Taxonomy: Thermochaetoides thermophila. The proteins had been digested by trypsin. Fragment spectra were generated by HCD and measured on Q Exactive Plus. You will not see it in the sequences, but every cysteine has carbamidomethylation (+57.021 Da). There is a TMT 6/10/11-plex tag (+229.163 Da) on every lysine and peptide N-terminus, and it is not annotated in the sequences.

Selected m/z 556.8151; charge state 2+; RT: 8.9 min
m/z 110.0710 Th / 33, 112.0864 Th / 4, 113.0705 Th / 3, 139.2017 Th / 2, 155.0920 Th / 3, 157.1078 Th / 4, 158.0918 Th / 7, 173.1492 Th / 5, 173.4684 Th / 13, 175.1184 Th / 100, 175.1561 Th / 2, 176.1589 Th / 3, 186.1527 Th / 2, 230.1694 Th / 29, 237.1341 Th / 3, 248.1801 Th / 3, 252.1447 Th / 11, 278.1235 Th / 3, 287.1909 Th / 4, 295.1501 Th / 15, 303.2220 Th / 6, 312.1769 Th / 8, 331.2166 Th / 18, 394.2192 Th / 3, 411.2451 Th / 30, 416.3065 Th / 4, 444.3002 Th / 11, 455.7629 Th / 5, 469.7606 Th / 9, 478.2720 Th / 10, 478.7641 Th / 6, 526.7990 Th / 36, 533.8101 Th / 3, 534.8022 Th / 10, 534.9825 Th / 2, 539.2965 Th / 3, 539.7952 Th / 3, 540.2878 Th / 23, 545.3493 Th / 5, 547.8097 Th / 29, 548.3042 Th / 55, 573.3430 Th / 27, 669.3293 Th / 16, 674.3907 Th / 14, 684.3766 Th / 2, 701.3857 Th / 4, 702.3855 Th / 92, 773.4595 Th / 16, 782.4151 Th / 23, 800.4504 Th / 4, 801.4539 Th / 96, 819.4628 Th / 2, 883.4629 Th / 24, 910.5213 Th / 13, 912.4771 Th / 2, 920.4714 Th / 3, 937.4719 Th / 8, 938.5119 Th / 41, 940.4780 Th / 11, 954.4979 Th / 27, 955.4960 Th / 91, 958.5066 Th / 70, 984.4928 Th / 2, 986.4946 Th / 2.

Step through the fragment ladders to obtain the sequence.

The precursor at m/z 556.8151, charge 2+, has a neutral mass of 1111.616 Da.

y series (read from the C-terminus; start 19.018, water plus a proton):
y1 175.1184: +156.1006 = R
y2 312.1769: +137.0585 = H
y3 411.2451: +99.0682 = V
y4 540.2878: +129.0427 = E
y5 669.3293: +129.0415 = E
y6 782.4151: +113.0858 = L/I
Delta (MH+ - last y): 330.21 = T with the terminal +229.16

b-ion series, N-terminus onward, starting at 1.007 (a proton):
b1 331.2166: +330.2093 = T with the terminal +229.16
b2 444.3002: +113.0836 = L/I
b3 573.3430: +129.0428 = E
b4 702.3855: +129.0425 = E
b5 801.4539: +99.0684 = V
b6 938.5119: +137.0580 = H
Between the last b ion and the whole peptide (MH+ - H2O): 156.10 = R

The peptide matched here is TIEEVHR; its mass is calculated as 1111.619 Da. The masses do not tell L from I, so that choice is not read from the ladders.

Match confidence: 99%
Peaks accounted for: 175.1184 = y1; 312.1769 = y2; 411.2451 = y3; 540.2878 = y4; 669.3293 = y5; 782.4151 = y6; 331.2166 = b1; 444.3002 = b2; 573.3430 = b3; 702.3855 = b4; 801.4539 = b5; 938.5119 = b6; 469.7606 = b6++; 157.1078 = y1-H2O; 158.0918 = y1-NH3; 295.1501 = y2-NH3; 394.2192 = y3-NH3; 684.3766 = b4-H2O; 303.2220 = a1; 416.3065 = a2; 545.3493 = a3; 674.3907 = a4; 773.4595 = a5; 910.5213 = a6; 547.8097 = precursor-H2O++; 548.3042 = precursor-NH3++; 237.1341 = VH internal; 110.0710 = immonium H; 112.0864 = immonium R-NH3; 230.1694 = cleaved tag